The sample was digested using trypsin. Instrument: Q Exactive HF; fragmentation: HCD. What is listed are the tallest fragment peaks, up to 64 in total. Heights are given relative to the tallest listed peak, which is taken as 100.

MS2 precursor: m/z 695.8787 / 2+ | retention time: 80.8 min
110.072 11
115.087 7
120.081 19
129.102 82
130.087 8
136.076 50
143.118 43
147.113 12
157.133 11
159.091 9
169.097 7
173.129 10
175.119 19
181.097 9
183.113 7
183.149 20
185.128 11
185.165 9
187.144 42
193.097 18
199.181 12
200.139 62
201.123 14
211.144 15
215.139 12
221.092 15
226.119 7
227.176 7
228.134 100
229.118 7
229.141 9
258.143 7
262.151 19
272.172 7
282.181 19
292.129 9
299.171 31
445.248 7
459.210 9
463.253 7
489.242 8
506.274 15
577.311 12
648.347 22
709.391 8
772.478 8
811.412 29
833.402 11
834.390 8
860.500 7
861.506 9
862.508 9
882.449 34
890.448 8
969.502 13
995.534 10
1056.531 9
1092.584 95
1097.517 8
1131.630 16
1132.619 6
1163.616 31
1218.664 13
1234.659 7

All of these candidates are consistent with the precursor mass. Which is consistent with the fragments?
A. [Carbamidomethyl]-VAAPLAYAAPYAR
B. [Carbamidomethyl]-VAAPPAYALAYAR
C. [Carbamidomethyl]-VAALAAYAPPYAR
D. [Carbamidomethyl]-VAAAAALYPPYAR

Option A: [Carbamidomethyl]-VAAPLAYAAPYAR. Compare the matched b and y ions: 12 for A, 7 for B, 7 for C and 7 for D.

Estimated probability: 85%
Peak annotations:
175.119 y1
506.274 y4
577.311 y5
648.347 y6
811.412 y7
882.449 y8
995.534 y9
1092.584 y10
1163.616 y11
1234.659 y12
228.134 b2
299.171 b3
489.242 y4-NH3
129.102 a1
200.139 a2
157.133 int LA-CO
169.097 int AP
183.149 int PL-CO
185.128 int LA
211.144 int PL
282.181 int APL
445.248 int PLAY
136.076 imm Y